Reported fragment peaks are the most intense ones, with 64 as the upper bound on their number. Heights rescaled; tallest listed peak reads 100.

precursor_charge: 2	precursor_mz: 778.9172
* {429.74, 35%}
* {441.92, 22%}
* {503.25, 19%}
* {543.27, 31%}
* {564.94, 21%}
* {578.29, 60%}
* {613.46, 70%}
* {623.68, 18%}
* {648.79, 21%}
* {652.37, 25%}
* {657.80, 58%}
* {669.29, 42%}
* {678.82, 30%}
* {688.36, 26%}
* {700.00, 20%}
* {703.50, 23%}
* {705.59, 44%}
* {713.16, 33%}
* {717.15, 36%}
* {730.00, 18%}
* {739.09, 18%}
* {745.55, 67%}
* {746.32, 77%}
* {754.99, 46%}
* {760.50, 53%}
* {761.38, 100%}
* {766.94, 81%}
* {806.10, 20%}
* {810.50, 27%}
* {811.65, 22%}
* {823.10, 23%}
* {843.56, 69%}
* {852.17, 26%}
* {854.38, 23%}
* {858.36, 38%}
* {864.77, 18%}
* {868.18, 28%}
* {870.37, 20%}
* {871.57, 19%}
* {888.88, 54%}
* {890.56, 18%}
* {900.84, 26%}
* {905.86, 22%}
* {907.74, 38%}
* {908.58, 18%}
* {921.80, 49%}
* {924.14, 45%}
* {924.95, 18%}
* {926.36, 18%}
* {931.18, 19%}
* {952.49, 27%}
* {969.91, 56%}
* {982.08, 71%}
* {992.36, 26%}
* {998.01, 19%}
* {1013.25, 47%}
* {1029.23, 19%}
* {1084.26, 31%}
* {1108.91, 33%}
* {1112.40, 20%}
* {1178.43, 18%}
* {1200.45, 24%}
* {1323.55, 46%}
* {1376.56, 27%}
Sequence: DQAVAALEAGINVASK
How sure: 0.90
Modifications: none; Error: -0.5 ppm; Matched intensity: 8%; Cleavages seen: 4 of 15; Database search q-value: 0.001; Protein match: Nicotinate-nucleotide--dimethylbenzimidazole phosphoribosyltransferase (cobT, A0A4P9C8Q3); Residues whose order the peaks leave open: D1-L7, E8-A9, I11-A14, S15-K16
Peak identities: 688.36 y7 | 669.29 b7 | 926.36 b10 | 1323.55 b14 | 870.37 y9-18 | 652.37 b7-17

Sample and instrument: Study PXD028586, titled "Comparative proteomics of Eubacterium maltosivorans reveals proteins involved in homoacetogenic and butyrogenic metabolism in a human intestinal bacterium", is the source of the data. Species sampled: Eubacterium maltosivorans. Eubacterium maltosivorans, a human intestinal acetogen, was grown on lactate plus acetate, on H2/CO2, or on glucose to find proteins involved in lactate use and in the Wood-Ljungdahl pathway. Cell proteomes from each growth condition (three biological replicates each) were compared. Digestion was done with trypsin. Data were collected with CID fragmentation on LTQ Orbitrap. Expect fragment mass errors of up to 0.5 m/z.